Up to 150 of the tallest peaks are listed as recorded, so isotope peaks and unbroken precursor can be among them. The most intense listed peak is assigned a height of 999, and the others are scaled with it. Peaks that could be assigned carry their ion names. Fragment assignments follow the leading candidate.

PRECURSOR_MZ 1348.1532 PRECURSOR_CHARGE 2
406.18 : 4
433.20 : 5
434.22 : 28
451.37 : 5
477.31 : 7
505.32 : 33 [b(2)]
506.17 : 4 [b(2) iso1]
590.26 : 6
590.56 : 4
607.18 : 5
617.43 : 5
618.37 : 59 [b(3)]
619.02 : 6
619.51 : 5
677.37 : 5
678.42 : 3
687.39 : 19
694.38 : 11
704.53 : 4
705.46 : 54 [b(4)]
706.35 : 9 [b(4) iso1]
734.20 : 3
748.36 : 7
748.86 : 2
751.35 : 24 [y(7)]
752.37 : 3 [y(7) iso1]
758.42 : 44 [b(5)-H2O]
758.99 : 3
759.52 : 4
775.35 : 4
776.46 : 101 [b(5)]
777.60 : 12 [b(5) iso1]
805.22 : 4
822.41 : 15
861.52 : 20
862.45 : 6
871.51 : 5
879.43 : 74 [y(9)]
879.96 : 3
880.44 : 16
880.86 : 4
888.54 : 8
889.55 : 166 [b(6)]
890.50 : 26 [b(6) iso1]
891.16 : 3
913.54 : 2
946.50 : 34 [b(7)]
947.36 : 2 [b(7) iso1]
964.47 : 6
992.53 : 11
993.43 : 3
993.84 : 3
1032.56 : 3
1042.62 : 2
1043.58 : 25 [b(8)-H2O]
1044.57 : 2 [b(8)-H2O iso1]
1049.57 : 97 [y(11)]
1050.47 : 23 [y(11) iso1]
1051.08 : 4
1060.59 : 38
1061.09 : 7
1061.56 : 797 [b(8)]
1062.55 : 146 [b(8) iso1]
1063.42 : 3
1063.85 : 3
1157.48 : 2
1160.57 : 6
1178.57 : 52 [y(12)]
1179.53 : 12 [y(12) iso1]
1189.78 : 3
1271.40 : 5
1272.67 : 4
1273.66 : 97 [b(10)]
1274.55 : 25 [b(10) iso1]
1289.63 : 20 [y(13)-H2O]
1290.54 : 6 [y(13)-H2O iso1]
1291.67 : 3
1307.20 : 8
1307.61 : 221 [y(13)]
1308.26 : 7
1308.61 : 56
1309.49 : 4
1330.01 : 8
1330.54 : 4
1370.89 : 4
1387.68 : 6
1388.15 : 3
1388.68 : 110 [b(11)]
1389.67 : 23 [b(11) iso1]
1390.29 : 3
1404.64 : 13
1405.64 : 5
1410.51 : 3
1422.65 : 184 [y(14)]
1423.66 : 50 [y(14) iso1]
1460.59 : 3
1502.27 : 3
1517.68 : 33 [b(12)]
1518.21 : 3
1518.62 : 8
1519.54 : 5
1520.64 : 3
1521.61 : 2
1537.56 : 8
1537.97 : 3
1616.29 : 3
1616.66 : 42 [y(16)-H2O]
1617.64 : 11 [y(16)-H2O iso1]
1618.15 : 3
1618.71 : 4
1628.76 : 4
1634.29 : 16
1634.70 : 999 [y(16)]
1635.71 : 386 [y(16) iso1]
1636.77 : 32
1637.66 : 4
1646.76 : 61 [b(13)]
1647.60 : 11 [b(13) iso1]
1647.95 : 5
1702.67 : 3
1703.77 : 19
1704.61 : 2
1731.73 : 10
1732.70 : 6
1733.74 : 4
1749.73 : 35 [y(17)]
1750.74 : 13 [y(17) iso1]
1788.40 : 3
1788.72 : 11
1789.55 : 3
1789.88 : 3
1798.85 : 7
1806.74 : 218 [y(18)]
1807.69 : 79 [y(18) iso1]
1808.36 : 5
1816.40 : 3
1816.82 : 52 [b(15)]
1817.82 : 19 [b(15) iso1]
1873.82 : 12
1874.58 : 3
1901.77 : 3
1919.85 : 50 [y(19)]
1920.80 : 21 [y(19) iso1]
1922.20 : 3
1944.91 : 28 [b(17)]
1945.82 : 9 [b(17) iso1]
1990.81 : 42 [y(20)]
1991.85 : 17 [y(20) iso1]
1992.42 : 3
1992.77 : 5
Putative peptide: [+304.2071]-EALSAIGDPDDEEGIGAGSGVEFR (firm)
Modified residues: a TMTpro tag on the N-terminus
Chemical formula: C108[13C]7H180N28[15N]2O44
Theoretical neutral mass: 2694.2945 Da
Matched intensity: 87%
Backbone bonds with an ion: 13 of 23
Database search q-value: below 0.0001
Source protein: Molybdopterin molybdenumtransferase (KY5_3382c, A0A291Q9C8)
Organism: Streptomyces formicae
Precursor neutral mass: 2694.292 Da

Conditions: Species of origin: Streptomyces formicae. The sample: material: whole-cell biomass; medium: SFM agar; time: 5 days growth. Enzyme: trypsin. Mass spectrometer: Orbitrap Eclipse. Fragmentation method: CID. Expect fragment mass errors of up to 0.5 m/z.